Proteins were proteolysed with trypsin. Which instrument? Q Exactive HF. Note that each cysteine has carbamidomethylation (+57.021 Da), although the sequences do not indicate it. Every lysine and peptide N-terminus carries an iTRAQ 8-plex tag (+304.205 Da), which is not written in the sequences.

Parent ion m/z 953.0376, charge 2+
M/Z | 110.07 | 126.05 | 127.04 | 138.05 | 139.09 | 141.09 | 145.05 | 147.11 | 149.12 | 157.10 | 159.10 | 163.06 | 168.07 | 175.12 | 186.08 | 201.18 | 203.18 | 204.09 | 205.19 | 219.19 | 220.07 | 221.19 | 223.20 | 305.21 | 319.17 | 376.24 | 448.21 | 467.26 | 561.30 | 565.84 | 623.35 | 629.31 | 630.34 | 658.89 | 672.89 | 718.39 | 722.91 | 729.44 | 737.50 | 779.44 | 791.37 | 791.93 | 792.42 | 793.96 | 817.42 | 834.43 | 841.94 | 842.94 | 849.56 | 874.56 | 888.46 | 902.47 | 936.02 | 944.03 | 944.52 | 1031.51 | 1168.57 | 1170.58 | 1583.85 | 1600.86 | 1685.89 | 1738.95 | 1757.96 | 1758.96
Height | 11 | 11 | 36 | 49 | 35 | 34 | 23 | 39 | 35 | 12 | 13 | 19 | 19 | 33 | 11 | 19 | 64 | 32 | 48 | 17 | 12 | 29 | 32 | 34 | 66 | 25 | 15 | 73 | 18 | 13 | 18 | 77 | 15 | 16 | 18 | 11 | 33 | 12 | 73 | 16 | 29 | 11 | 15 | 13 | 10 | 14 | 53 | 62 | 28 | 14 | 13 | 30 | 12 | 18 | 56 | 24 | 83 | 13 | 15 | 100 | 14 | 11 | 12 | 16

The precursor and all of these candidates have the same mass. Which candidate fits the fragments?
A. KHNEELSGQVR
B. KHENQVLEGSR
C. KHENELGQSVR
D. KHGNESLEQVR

B, namely KHENQVLEGSR. b and y ions matched in the spectrum: 5 for A, 13 for B, 6 for C and 5 for D.

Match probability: 0.99
Identified fragments:
ion	m/z
y1	175.12
y3	319.17
y4	448.21
y5	561.30
y8	902.47
y9	1031.51
y10	1168.57
b1	737.50
b2	874.56
b5²⁺	623.35
b6²⁺	672.89
b7²⁺	729.44
b8²⁺	793.96
p-H2O²⁺	944.03
p-NH3²⁺	944.52
immonium H	110.07